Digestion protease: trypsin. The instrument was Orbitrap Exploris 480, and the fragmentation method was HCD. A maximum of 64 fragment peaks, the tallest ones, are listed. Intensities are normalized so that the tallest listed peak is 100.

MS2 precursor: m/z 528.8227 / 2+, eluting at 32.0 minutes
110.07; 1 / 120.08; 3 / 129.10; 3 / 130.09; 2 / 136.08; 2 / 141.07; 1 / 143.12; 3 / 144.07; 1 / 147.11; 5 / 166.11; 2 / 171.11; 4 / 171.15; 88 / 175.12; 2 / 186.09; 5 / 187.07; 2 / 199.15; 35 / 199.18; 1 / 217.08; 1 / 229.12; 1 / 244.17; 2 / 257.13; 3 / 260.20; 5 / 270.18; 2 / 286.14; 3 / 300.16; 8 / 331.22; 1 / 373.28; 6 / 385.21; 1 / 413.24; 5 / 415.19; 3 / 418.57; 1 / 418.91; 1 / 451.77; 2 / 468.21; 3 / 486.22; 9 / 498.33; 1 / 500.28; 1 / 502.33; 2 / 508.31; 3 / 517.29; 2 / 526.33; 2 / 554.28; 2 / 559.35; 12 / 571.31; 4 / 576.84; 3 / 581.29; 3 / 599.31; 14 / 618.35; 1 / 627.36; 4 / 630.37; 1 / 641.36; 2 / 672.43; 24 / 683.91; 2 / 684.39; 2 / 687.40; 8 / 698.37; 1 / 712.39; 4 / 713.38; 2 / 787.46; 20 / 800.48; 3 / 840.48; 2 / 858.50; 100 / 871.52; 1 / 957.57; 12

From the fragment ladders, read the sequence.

For precursor m/z 528.8227 and charge 2+: neutral mass 1055.631 Da.

Start at 19.018 (water plus a proton) and follow the y series from the C-terminus:
y1 147.11: +128.09 = K
y2 260.20: +113.09 = L/I
y3 373.28: +113.08 = L/I
y4 502.33: +129.05 = E
y5 559.35: +57.02 = G
y6 672.43: +113.08 = L/I
y7 787.46: +115.03 = D
y8 858.50: +71.04 = A
y9 957.57: +99.07 = V
Delta mass, final y ion to intact peptide (MH+): 99.07 = V

b series, N-terminal end first, starting from the mass of a proton (1.007):
b2 199.15: +198.14 = maybe V + V
b3 270.18: +71.03 = A
b4 385.21: +115.03 = D

It matches VVADLGELIK, which is 1055.623 Da by calculation. Telling L from I takes more than these masses.

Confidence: 99%
What each peak is: 147.11 = y1, 260.20 = y2, 373.28 = y3, 502.33 = y4, 559.35 = y5, 672.43 = y6, 787.46 = y7, 858.50 = y8, 957.57 = y9, 199.15 = b2, 270.18 = b3, 385.21 = b4, 129.10 = y1-H2O, 130.09 = y1-NH3, 840.48 = y8-H2O, 171.15 = a2, 143.12 = internal-VA-CO, 171.11 = internal-VA, 187.07 = internal-AD, 229.12 = internal-DL, 286.14 = internal-VAD, 300.16 = internal-ADL, 413.24 = internal-LGEL, 415.19 = internal-DLGE